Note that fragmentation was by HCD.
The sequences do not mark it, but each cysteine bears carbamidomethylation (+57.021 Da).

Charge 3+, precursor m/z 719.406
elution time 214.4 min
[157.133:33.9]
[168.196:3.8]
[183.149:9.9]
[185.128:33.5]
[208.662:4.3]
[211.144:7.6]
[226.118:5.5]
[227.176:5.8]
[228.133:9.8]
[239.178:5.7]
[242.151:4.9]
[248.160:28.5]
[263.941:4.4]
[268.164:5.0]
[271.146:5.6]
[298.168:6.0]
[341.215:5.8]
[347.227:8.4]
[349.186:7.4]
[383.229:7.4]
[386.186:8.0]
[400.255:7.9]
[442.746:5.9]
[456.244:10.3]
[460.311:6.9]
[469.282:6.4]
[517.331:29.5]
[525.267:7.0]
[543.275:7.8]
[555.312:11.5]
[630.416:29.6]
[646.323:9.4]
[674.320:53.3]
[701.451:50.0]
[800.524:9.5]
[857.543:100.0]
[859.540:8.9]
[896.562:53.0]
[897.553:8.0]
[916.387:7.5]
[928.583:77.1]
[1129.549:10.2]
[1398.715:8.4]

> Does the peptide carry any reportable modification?
Negative.

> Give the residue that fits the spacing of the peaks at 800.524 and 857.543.
Observed 57.019, residue mass 57.021, matched to glycine (G).

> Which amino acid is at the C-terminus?
Lysine, K.

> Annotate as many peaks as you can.
  248.160 y2 +TK
  347.227 y3 +V
  460.311 y4 +L
  517.331 y5 +G
  630.416 y6 +I
  701.451 y7 +A
  800.524 y8 +V
  857.543 y9 +G
  928.583 y10 +A
  185.128 b2 +AL
  674.320 b7
  1129.549 b12
  157.133 a2
  646.323 a7
  183.149 internal-PI-CO
  211.144 internal-PI
  228.133 internal-VAG
  242.151 internal-AVA
  341.215 internal-GVAI
  456.244 internal-PISSA
  555.312 internal-PISSAV

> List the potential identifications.
- ALMDSGVPISSAVAGVAIGLVTK (very high)

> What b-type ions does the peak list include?
b2, b7 and b12.